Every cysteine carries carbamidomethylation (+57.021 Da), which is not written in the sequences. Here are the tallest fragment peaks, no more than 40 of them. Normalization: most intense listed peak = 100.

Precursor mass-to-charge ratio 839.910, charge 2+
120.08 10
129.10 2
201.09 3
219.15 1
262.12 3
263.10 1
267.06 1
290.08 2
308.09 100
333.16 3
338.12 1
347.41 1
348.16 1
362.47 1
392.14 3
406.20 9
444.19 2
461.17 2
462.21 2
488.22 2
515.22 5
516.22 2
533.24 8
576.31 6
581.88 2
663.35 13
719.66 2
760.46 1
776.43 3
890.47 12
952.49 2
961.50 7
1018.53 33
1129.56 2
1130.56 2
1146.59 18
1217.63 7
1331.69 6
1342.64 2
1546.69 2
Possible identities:
1. EAFNAQGANLSGISGSR (0.99)
Mods: none
Source protein: Serine protease inhibitor, putative (IscW_ISCW005088, B7PH24)
Taxon: Ixodes scapularis
Order not shown by the fragments: E1-A2, G12-I13, S14-R17
Labelled peaks: 120.08 immonium F; 201.09 b2+; 262.12 internal FN; 333.16 internal AFN; 348.16 b3+; 406.20 y4+; 444.19 b4-H2O+; 462.21 b4+; 515.22 b5-H2O+; 516.22 b5-NH3+; 533.24 b5+; 576.31 y6+; 663.35 y7+; 776.43 y8+; 890.47 y9+; 961.50 y10+; 1018.53 y11+; 1129.56 y12-NH3+; 1130.56 y12-NH3+ iso1; 1146.59 y12+; 1217.63 y13+; 1331.69 y14+; 1342.64 b14-H2O+

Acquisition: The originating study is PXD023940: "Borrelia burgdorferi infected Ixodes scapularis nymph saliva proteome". Conditions of this sample: organism: Ixodes scapularis; material: saliva. Digestion enzyme: trypsin. Instrument | Q Exactive.